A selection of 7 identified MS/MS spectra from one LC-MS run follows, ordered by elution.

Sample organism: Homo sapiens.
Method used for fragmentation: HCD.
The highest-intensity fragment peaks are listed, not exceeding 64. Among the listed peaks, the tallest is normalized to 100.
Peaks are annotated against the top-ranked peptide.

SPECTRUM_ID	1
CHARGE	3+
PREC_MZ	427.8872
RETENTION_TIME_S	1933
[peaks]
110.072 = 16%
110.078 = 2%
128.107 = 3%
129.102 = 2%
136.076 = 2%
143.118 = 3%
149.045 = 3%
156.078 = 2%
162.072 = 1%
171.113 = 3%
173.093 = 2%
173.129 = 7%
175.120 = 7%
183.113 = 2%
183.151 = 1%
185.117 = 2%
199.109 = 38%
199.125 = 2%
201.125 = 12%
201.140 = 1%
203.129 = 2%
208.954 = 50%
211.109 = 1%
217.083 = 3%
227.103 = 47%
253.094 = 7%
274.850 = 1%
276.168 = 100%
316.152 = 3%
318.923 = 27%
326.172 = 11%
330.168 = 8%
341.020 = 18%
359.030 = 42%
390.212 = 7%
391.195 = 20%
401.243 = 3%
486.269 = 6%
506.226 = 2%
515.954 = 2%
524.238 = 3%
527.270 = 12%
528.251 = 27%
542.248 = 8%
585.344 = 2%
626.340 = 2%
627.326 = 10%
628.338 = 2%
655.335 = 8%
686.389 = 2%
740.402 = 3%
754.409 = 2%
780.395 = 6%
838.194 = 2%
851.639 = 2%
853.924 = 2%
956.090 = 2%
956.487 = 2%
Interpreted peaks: 110.072 = imm H, 173.129 = internal-VT-CO, 175.120 = y(1), 183.113 = internal-VT-H2O, 199.109 = a(2), 201.125 = internal-VT, 217.083 = internal-TD, 227.103 = b(2), 253.094 = internal-HN[+0.9840], 276.168 = y(2), 316.152 = internal-VTD, 326.172 = b(3), 330.168 = internal-EVT, 391.195 = y(3), 524.238 = b(5)-H2O, 528.251 = y(4), 542.248 = b(5), 627.326 = y(5), 655.335 = b(6), 740.402 = y(6), 754.409 = b(7), 956.487 = y(8)
Interpretation: PEVTDLVHN[+0.9840]TR (prob. 0.99)
Formula: C54H88N16O20 | Neutral mass: 1280.640 Da

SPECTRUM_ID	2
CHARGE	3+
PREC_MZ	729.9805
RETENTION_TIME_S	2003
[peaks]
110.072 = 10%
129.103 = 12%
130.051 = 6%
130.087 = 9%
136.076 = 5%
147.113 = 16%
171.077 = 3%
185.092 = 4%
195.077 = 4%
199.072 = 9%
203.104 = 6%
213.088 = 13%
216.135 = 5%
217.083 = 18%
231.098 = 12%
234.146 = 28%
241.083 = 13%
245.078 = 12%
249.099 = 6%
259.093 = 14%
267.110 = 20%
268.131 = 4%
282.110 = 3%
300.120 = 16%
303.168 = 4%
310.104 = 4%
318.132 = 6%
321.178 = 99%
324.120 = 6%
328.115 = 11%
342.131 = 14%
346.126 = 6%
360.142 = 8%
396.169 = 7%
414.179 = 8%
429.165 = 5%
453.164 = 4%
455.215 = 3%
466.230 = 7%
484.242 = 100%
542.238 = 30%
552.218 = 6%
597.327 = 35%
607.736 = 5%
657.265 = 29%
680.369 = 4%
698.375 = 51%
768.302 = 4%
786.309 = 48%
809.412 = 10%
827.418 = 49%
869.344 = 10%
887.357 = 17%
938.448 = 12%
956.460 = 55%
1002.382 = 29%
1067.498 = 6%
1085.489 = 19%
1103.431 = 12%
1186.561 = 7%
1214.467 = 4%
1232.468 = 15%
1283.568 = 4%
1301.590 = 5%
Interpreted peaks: 110.072 = imm H, 129.103 = y(1)-H2O, 130.087 = y(1)-NH3, 136.076 = imm Y, 147.113 = y(1), 199.072 = internal-TD-H2O, 203.104 = internal-ET-CO, 213.088 = internal-ET-H2O, 216.135 = y(2)-H2O, 217.083 = internal-TD, 231.098 = internal-ET, 234.146 = y(2), 241.083 = internal-EE-H2O, 245.078 = internal-DE, 249.099 = b(2)-H2O, 259.093 = internal-EE, 267.110 = b(2), 300.120 = internal-TDT-H2O, 303.168 = y(3)-H2O, 318.132 = internal-TDT, 321.178 = y(3), 328.115 = internal-DET-H2O, 342.131 = internal-TEE-H2O, 346.126 = internal-DET, 360.142 = internal-TEE, 396.169 = b(3)-H2O, 414.179 = b(3), 466.230 = y(4)-H2O, 484.242 = y(4), 542.238 = b(4), 552.218 = b(9)^2+, 597.327 = y(5), 607.736 = b(10)-H2O^2+, 657.265 = b(5), 680.369 = y(6)-H2O, 698.375 = y(6), 768.302 = b(6)-H2O, 786.309 = b(6), 809.412 = y(7)-H2O, 827.418 = y(7), 869.344 = b(7)-H2O, 887.357 = b(7), 938.448 = y(8)-H2O, 956.460 = y(8), 1002.382 = b(8), 1067.498 = y(9)-H2O, 1103.431 = b(9), 1186.561 = y(10), 1214.467 = b(10)-H2O, 1232.468 = b(10), 1283.568 = y(11)-H2O, 1301.590 = y(11)
Interpretation: HEFQDETDTEEETLYSSK (prob. 0.99)
Formula: C92H134N22O40 | Neutral mass: 2186.920 Da

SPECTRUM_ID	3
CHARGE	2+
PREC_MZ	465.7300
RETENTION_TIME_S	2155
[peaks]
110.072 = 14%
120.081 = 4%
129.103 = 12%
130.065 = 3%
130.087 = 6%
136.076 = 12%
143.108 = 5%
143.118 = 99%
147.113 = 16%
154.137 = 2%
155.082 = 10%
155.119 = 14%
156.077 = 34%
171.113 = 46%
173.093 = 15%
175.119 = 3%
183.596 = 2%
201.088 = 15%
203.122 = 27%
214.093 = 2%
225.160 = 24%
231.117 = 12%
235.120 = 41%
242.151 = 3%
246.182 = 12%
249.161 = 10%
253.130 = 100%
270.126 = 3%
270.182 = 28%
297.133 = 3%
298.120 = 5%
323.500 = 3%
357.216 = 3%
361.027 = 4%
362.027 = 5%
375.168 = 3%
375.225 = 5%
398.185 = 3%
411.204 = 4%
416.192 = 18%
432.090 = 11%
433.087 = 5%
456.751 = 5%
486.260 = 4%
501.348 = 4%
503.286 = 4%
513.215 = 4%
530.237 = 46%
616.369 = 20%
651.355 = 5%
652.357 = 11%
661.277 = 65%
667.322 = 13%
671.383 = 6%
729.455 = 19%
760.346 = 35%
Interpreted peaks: 110.072 = imm H, 136.076 = imm Y, 143.118 = a(2), 156.077 = y(1), 171.113 = b(2), 203.122 = internal-VM-CO, 231.117 = internal-VM, 235.120 = y(2)-H2O, 253.130 = y(2), 270.182 = b(3), 375.168 = internal-NYP, 398.185 = y(3)-H2O, 416.192 = y(3), 513.215 = y(4)-NH3, 530.237 = y(4), 661.277 = y(5), 760.346 = y(6)
Interpretation: GLVMNYPH (prob. 0.99)
Formula: C42H63N11O11S | Neutral mass: 929.445 Da

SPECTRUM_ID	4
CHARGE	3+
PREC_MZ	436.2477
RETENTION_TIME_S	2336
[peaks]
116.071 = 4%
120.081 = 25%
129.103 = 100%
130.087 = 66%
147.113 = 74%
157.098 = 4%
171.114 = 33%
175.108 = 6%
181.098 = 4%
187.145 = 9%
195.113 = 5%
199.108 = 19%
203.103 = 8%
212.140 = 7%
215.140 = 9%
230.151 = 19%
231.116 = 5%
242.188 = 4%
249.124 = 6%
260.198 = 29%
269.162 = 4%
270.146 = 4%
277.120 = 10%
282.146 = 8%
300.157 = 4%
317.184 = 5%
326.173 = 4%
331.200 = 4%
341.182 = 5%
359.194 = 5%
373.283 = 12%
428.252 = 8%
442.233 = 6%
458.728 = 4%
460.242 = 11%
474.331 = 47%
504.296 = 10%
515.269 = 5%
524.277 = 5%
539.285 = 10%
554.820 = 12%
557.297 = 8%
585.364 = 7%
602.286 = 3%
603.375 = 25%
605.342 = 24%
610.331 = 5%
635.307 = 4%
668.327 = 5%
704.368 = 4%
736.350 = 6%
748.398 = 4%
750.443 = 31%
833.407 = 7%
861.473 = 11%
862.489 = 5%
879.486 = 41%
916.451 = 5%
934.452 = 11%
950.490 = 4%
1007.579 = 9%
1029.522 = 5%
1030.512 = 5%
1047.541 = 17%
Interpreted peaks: 120.081 = imm F, 129.103 = y(1)-H2O, 130.087 = y(1)-NH3, 147.113 = y(1), 171.114 = a(2), 175.108 = internal-TT-CO, 181.098 = b(2)-H2O, 187.145 = y(3)^2+, 199.108 = b(2), 203.103 = internal-TT, 212.140 = internal-TK-H2O, 215.140 = internal-TL, 230.151 = internal-TK, 242.188 = y(2)-H2O, 249.124 = internal-EF-CO, 260.198 = y(2), 270.146 = b(5)-H2O^2+, 277.120 = internal-EF, 282.146 = b(3)-H2O, 300.157 = b(3), 331.200 = internal-TTK, 341.182 = internal-TKE-H2O, 359.194 = internal-TKE, 373.283 = y(3), 428.252 = b(4), 458.728 = b(8)-H2O^2+, 460.242 = internal-TTKE, 474.331 = y(4), 504.296 = y(8)^2+, 515.269 = b(9)-H2O^2+, 524.277 = b(9)^2+, 539.285 = b(5)-H2O, 554.820 = y(9)^2+, 557.297 = b(5), 585.364 = y(5)-H2O, 603.375 = y(5), 605.342 = y(10)^2+, 704.368 = b(6), 750.443 = y(6), 833.407 = b(7), 861.473 = y(7)-H2O, 879.486 = y(7), 916.451 = b(8)-H2O, 934.452 = b(8), 1007.579 = y(8), 1029.522 = b(9)-H2O, 1030.512 = b(9)-NH3, 1047.541 = b(9)
Interpretation: PTTKEFETLIK (prob. 0.99)
Formula: C60H99N13O19 | Neutral mass: 1305.721 Da

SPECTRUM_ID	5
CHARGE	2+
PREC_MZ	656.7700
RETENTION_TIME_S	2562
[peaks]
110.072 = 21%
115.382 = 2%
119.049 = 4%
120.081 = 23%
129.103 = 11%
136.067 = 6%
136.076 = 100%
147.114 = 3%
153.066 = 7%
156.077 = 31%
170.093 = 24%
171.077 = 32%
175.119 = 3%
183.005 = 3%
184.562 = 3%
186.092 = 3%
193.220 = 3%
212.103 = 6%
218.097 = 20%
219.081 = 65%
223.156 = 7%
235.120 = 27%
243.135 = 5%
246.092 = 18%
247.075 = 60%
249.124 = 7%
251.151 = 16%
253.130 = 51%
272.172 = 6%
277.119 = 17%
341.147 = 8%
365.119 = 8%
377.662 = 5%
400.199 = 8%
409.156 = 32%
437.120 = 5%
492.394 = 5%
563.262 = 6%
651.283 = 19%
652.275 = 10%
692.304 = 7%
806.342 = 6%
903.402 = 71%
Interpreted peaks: 110.072 = imm H, 120.081 = imm F, 136.076 = imm Y, 156.077 = y(1), 212.103 = internal-PN, 219.081 = a(2), 235.120 = y(2)-H2O, 247.075 = b(2), 253.130 = y(2), 341.147 = internal-PNE, 400.199 = y(3), 563.262 = y(4), 651.283 = internal-PNEYF, 692.304 = y(5), 806.342 = y(6), 903.402 = y(7)
Interpretation: N[+0.9840]MYPNEYFPH (prob. 0.98)
Formula: C61H77N13O18S | Neutral mass: 1311.525 Da

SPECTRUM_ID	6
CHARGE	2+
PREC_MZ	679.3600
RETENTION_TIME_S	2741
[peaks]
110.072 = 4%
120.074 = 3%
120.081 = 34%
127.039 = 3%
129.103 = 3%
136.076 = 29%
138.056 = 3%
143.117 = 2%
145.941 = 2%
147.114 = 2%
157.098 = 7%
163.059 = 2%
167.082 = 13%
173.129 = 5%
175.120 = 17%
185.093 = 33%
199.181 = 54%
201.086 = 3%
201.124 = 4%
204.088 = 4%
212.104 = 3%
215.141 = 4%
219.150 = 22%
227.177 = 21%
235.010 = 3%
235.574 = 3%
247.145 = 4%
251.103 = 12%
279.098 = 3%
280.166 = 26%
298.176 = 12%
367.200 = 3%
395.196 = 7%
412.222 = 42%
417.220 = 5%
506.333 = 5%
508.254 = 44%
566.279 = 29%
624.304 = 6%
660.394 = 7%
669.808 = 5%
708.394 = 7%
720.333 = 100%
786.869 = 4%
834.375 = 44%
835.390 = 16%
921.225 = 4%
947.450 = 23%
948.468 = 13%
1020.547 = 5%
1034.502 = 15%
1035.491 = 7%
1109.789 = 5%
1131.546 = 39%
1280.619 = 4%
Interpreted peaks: 120.081 = imm F, 157.098 = internal-PS-CO, 167.082 = internal-PS-H2O, 173.129 = internal-SL-CO, 175.120 = y(1), 185.093 = internal-PS, 199.181 = a(2), 201.124 = internal-SL, 212.104 = internal-NP, 227.177 = b(2), 280.166 = internal-LPS-H2O, 298.176 = internal-LPS, 412.222 = internal-PSLN, 506.333 = b(5)-H2O, 508.254 = y(4), 566.279 = y(10)^2+, 624.304 = internal-PSLNPD, 720.333 = y(6), 834.375 = y(7), 947.450 = y(8), 1034.502 = y(9), 1131.546 = y(10)
Interpretation: LLPSLNPDGFER (prob. 0.99)
Formula: C61H96N16O19 | Neutral mass: 1356.705 Da

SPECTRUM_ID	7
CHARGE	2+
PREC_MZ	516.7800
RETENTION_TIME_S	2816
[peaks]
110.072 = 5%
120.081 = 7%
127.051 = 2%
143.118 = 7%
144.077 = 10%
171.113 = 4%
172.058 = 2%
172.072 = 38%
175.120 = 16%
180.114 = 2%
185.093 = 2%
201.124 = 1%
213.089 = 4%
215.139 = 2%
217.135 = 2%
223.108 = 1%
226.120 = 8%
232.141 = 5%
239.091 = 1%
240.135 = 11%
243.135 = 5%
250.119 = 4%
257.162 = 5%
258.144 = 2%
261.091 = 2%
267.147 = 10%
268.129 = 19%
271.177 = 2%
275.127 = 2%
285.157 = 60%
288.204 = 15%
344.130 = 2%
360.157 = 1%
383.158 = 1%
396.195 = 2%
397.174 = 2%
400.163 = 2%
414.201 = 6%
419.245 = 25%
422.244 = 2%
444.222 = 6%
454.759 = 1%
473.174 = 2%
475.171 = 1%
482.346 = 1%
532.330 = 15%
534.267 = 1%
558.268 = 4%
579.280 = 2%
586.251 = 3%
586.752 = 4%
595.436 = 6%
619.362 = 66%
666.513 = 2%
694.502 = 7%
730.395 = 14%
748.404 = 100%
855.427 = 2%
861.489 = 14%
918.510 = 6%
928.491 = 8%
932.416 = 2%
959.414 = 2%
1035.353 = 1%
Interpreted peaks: 143.118 = internal-GL-CO, 144.077 = a(2), 171.113 = internal-GL, 172.072 = b(2), 175.120 = y(1), 201.124 = internal-SL, 215.139 = internal-LE-CO, 243.135 = internal-LE, 257.162 = a(3), 267.147 = b(3)-H2O, 268.129 = b(3)-NH3, 271.177 = y(2)-NH3, 285.157 = b(3), 288.204 = y(2), 397.174 = b(4)-NH3, 414.201 = b(4), 419.245 = y(3), 422.244 = y(7)-H2O^2+, 532.330 = y(4), 619.362 = y(5), 730.395 = y(6)-H2O, 748.404 = y(6), 861.489 = y(7), 918.510 = y(8)
Interpretation: NGLESLMLR (prob. 0.99)
Formula: C43H77N13O14S | Neutral mass: 1031.545 Da